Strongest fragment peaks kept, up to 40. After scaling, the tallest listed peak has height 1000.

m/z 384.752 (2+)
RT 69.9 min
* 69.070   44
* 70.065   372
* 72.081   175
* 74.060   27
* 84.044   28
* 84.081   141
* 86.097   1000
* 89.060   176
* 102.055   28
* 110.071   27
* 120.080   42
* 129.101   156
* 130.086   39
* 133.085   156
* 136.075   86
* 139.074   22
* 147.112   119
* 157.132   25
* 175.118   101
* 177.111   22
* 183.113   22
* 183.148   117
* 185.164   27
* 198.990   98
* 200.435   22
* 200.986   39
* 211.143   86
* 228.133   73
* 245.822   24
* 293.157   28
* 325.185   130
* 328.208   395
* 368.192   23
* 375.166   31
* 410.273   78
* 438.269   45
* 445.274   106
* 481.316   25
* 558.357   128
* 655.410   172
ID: IPLNIAK
Assignment confidence: secure
Other contenders: none
Modifications: none
Matched intensity: 71%
Bond coverage: 5 of 6
Source protein: Protein ZRG17 (ZRG17, P53735)
Taxon: Saccharomyces cerevisiae
Neutral mass: 767.489 Da
Order taken from the database: I5-A6
Ion assignments: imm(P) = 70.065, imm(K-NH3) = 84.081, imm(L/I) = 86.097, y1-H2O = 129.101, y1-NH3 = 130.086, y1 = 147.112, a2 = 183.148, b2 = 211.143, LN internal = 228.133, PLN internal = 325.185, y6 2+ = 328.208, a4 = 410.273, b4 = 438.269, y4 = 445.274, y5 = 558.357, y6 = 655.410

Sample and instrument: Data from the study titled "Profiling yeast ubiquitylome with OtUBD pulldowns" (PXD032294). Taxon: Saccharomyces cerevisiae. Yeast grown in YPD to mid-log phase and lysed by cryogrinding with NEM. Lysate was native or urea-denatured, then pulled down with OtUBD or control resin and eluted with glycine pH 2.5. Proteins were MMTS-alkylated, trypsin-digested and analysed by LC-MS/MS on a Q Exactive. Protease used: trypsin. For these measurements the instrument was Q Exactive.